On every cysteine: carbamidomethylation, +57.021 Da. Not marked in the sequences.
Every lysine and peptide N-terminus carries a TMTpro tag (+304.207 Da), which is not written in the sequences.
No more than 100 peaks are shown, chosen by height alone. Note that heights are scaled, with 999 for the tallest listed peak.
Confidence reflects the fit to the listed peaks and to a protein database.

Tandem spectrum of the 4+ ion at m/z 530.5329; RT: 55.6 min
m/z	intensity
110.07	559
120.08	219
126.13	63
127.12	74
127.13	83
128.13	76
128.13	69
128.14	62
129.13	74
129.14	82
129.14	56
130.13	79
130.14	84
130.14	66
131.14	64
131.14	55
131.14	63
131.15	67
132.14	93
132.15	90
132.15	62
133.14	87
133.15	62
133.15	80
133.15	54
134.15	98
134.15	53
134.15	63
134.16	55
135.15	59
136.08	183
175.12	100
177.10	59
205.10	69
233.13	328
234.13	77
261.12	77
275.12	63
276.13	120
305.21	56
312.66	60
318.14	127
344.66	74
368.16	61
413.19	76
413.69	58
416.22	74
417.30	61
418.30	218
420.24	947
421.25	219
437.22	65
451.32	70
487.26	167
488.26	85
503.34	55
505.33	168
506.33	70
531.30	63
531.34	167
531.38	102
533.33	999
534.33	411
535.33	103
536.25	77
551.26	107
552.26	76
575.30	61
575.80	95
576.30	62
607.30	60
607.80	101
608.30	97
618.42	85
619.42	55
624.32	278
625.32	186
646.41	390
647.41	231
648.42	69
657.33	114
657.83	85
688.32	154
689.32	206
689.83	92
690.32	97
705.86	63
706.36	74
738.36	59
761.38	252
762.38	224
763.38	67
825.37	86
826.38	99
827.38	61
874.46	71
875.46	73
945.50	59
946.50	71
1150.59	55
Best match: DLLPYGFAIHHAGM(+15.99)TR
Estimated confidence: 99%
Next best: none found
Modifications: oxidation on M14
Monoisotopic mass: 2118.1005 Da
Precursor mass error: +0.9 ppm
Intensity explained: 82%
Protein: U5 small nuclear ribonucleoprotein 200 kDa helicase (SNRNP200, O75643)
Protein's organism: Homo sapiens
Measured neutral mass: 2118.102 Da
Order not fixed by the main ion series: P4-Y5, G6-I9, A12-T15
Labelled peaks: Imm-H = 110.07, Imm-F = 120.08, reporter = 126.13, reporter = 127.12, reporter = 127.13, reporter = 128.13, reporter = 128.13, reporter = 128.14, reporter = 129.13, reporter = 129.14, reporter = 129.14, reporter = 130.13, reporter = 130.14, reporter = 130.14, reporter = 131.14, reporter = 131.14, reporter = 131.14, reporter = 131.15, reporter = 132.14, reporter = 132.15, reporter = 132.15, reporter = 133.14, reporter = 133.15, reporter = 133.15, reporter = 133.15, reporter = 134.15, reporter = 134.15, reporter = 134.15, reporter = 134.16, reporter = 135.15, Imm-Y = 136.08, y1 = 175.12, internal-GF-CO = 177.10, internal-GF = 205.10, internal-PY-CO = 233.13, internal-PY-CO isotope = 234.13, internal-PY = 261.12, internal-HH = 275.12, y5^2 = 276.13, intact tag = 305.21, y6-CH4SO^2 = 312.66, internal-PYG = 318.14, y6^2 = 344.66, internal-YGF = 368.16, y7^2 = 413.19, y7^2 isotope = 413.69, y4-CH4SO = 416.22, b1 = 420.24, b1 isotope = 421.25, y5-CH4SO = 487.26, y5-CH4SO isotope = 488.26, a2 = 505.33, a2 isotope = 506.33, b2 = 533.33, b2 isotope = 534.33, b2 2nd isotope = 535.33, internal-PYGFA = 536.25, y5 = 551.26, y5 isotope = 552.26, y11-CH4SO^2 = 575.30, y11^2 = 607.30, a3 = 618.42, a3 isotope = 619.42, y6-CH4SO = 624.32, y6-CH4SO isotope = 625.32, b3 = 646.41, b3 isotope = 647.41, b3 2nd isotope = 648.42, y6 = 688.32, y7-CH4SO = 761.38, y7-CH4SO isotope = 762.38, y7-CH4SO 2nd isotope = 763.38, y7 = 825.37, y8-CH4SO = 874.46, y8-CH4SO isotope = 875.46, y9-CH4SO = 945.50

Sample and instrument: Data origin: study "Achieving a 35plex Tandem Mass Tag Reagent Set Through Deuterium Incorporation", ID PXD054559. This one is from Homo sapiens. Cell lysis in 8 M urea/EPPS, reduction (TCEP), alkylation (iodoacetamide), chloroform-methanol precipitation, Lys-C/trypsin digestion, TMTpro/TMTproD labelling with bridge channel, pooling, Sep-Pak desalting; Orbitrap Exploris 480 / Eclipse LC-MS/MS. The protease here was trypsin. Peptides were fragmented with HCD.